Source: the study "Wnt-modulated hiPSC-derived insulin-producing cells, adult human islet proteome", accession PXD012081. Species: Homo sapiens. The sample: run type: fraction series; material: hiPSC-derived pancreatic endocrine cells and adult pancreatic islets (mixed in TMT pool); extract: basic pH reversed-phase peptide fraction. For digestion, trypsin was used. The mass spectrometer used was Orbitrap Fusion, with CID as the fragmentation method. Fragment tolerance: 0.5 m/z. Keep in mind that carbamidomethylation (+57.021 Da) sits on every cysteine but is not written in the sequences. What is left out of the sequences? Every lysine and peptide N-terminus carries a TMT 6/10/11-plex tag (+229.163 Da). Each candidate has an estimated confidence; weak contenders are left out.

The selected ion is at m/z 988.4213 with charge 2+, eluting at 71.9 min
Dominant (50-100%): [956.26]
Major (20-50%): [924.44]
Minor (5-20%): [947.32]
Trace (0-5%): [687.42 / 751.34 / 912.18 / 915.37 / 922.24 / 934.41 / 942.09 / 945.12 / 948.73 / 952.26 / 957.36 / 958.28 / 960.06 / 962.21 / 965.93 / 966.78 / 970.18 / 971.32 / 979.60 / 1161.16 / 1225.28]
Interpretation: M[+15.9949]GGMEGPFGGGM[+15.9949]ENMGR [20%]; or M[+15.9949]GGMEGPFGGGMENM[+15.9949]GR [15%]; or MGGM[+15.9949]EGPFGGGM[+15.9949]ENMGR [10%]; or MGGM[+15.9949]EGPFGGGMENM[+15.9949]GR [10%]
Same sequence; the site is what is uncertain.
Peak identities (top candidate):
924.44 y9